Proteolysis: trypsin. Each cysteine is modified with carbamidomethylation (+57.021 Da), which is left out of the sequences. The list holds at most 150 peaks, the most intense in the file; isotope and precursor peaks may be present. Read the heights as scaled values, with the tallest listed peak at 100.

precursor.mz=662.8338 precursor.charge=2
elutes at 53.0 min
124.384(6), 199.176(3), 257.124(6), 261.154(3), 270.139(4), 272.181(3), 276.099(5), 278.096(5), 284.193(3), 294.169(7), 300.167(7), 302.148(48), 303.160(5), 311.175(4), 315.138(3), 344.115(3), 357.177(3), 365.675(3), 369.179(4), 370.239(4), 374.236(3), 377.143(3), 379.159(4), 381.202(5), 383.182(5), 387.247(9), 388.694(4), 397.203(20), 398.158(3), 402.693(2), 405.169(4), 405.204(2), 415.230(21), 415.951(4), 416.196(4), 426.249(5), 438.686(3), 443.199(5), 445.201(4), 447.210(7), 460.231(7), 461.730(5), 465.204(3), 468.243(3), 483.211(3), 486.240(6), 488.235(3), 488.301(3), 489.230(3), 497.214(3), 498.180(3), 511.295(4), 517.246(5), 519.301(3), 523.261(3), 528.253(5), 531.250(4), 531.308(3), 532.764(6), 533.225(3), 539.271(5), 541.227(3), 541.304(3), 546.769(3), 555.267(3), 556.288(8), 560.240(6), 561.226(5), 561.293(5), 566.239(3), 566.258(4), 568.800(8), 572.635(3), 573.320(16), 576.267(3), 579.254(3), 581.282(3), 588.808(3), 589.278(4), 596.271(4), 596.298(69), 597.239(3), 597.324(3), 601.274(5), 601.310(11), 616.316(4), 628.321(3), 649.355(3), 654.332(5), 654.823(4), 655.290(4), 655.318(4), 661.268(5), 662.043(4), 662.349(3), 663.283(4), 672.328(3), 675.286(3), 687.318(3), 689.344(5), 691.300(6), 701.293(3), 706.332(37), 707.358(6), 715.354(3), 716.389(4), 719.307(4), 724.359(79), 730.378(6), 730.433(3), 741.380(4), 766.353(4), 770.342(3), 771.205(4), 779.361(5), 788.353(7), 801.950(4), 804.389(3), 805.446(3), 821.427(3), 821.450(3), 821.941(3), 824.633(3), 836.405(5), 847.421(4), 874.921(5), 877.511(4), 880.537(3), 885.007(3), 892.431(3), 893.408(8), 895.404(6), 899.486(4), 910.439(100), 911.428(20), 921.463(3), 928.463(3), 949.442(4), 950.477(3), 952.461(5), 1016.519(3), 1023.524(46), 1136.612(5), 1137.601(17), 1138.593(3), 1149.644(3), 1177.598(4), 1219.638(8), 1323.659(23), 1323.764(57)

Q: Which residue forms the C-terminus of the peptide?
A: Residue: lysine (K).

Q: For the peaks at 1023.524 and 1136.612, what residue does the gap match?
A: That is a gap of 113.088, so it matches leucine or isoleucine (L/I) (residue mass 113.084).

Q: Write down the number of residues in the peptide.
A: Length: 12 residues.

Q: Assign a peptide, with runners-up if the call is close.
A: GMLLWQGAASYK
Certainty: confident, 99%

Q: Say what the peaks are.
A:
257.124 → internal QGA
300.167 → internal LW
302.148 → b3
397.203 → y3
415.230 → b4
443.199 → internal WQGA
447.210 → y8-NH3++
468.243 → y4
539.271 → y5
541.304 → internal LLWQ
568.800 → y10++
596.298 → y6
601.310 → b5
654.332 → p-NH3++
706.332 → y7-H2O
724.359 → y7
892.431 → y8-H2O
893.408 → y8-NH3
910.439 → y8
911.428 → b9-NH3
928.463 → b9
1023.524 → y9
1136.612 → y10

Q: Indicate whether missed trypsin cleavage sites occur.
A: None present.

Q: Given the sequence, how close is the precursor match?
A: theoretical_mz=662.8395; error=-8.7 ppm.

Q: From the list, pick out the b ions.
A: b3, b4, b5 and b9.